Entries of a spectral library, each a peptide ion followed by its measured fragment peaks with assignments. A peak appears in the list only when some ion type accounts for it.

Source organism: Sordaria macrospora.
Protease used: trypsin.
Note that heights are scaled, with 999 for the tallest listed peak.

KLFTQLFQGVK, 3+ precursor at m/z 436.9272
m_z:101.070; y:243; annotation:Imm-Q
m_z:101.108; y:16; annotation:a1
m_z:120.081; y:889; annotation:Imm-F
m_z:129.102; y:300; annotation:y1-H2O
m_z:130.086; y:124; annotation:y1-NH3
m_z:147.113; y:235; annotation:y1
m_z:186.087; y:40; annotation:int(QG)
m_z:214.191; y:12; annotation:a2
m_z:221.127; y:15; annotation:int(FT-CO)
m_z:224.175; y:21; annotation:b2-H2O
m_z:225.158; y:17; annotation:b2-NH3
m_z:230.113; y:47; annotation:int(TQ)
m_z:233.164; y:71; annotation:int(LF-CO)
m_z:236.649; y:51; annotation:b4-H2O^2+
m_z:242.186; y:58; annotation:b2
m_z:246.181; y:53; annotation:y2
m_z:249.123; y:21; annotation:int(FT)
m_z:261.160; y:43; annotation:int(LF)
m_z:276.134; y:146; annotation:int(FQ)
m_z:285.156; y:82; annotation:int(QGV)
m_z:289.668; y:36; annotation:y5^2+
m_z:300.678; y:18; annotation:b5-H2O^2+
m_z:303.202; y:356; annotation:y3
m_z:333.154; y:176; annotation:int(FQG)
m_z:359.170; y:31; annotation:int(FTQ-H2O)
m_z:361.260; y:13; annotation:a3
m_z:371.245; y:73; annotation:b3-H2O
m_z:372.228; y:26; annotation:b3-NH3
m_z:377.182; y:46; annotation:int(FTQ)
m_z:389.256; y:115; annotation:b3
m_z:413.249; y:166; annotation:y4-H2O
m_z:414.233; y:351; annotation:y4-NH3
m_z:431.261; y:215; annotation:y4
m_z:432.224; y:48; annotation:int(FQGV)
m_z:472.292; y:254; annotation:b4-H2O
m_z:490.304; y:143; annotation:b4
m_z:561.303; y:13; annotation:y5-NH3
m_z:578.328; y:999; annotation:y5
m_z:600.349; y:73; annotation:b5-H2O
m_z:601.337; y:112; annotation:b5-NH3
m_z:618.362; y:315; annotation:b5
m_z:691.413; y:452; annotation:y6
m_z:713.428; y:24; annotation:b6-H2O
m_z:714.411; y:67; annotation:b6-NH3
m_z:731.442; y:126; annotation:b6
m_z:802.447; y:93; annotation:y7-NH3
Assignment confidence: confident, 99%

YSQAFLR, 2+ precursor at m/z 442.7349
m_z:84.045; y:57; annotation:Imm-Q-NH3
m_z:86.097; y:92; annotation:Imm-L/I
m_z:101.071; y:146; annotation:Imm-Q
m_z:120.081; y:49; annotation:Imm-F
m_z:136.076; y:999; annotation:Imm-Y
m_z:158.092; y:19; annotation:y1-NH3
m_z:175.119; y:157; annotation:y1
m_z:216.099; y:39; annotation:int(SQ)
m_z:223.107; y:261; annotation:a2
m_z:233.091; y:21; annotation:b2-H2O
m_z:251.102; y:78; annotation:b2
m_z:271.176; y:37; annotation:y2-NH3
m_z:287.134; y:22; annotation:int(SQA)
m_z:288.202; y:70; annotation:y2
m_z:352.689; y:10; annotation:y6-NH3^2+
m_z:361.152; y:31; annotation:b3-H2O
m_z:418.241; y:17; annotation:y3-NH3
m_z:435.270; y:130; annotation:y3
m_z:506.308; y:315; annotation:y4
m_z:617.340; y:74; annotation:y5-NH3
m_z:634.367; y:259; annotation:y5
m_z:703.385; y:38; annotation:y6-H2O
m_z:704.371; y:33; annotation:y6-NH3
m_z:721.399; y:297; annotation:y6
Assignment confidence: confident, 99%

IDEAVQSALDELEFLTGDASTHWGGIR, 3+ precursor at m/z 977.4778
m_z:201.084; y:72; annotation:int(EA)
m_z:201.124; y:134; annotation:a2
m_z:216.098; y:46; annotation:int(QS)
m_z:229.118; y:408; annotation:b2
m_z:245.077; y:187; annotation:int(DE)
m_z:300.155; y:35; annotation:int(EAV)
m_z:316.114; y:593; annotation:int(DEA)
m_z:358.160; y:387; annotation:b3
m_z:387.186; y:48; annotation:int(SALD)
m_z:402.245; y:155; annotation:y4
m_z:415.183; y:203; annotation:int(DEAV)
m_z:429.198; y:444; annotation:b4
m_z:528.260; y:63; annotation:b5
m_z:588.323; y:149; annotation:y5
m_z:629.304; y:52; annotation:y12^2+
m_z:725.379; y:127; annotation:y6
m_z:826.423; y:70; annotation:y7
m_z:913.455; y:193; annotation:y8
m_z:984.507; y:357; annotation:y9
m_z:1099.539; y:81; annotation:y10
m_z:1138.528; y:132; annotation:y11-H2O
m_z:1156.547; y:776; annotation:y11
m_z:1193.567; y:93; annotation:y22-NH3^2+
m_z:1257.597; y:999; annotation:y12
m_z:1370.677; y:126; annotation:y13
m_z:1517.729; y:417; annotation:y14
m_z:1646.783; y:495; annotation:y15
m_z:1759.848; y:78; annotation:y16
Assignment confidence: confident, 99%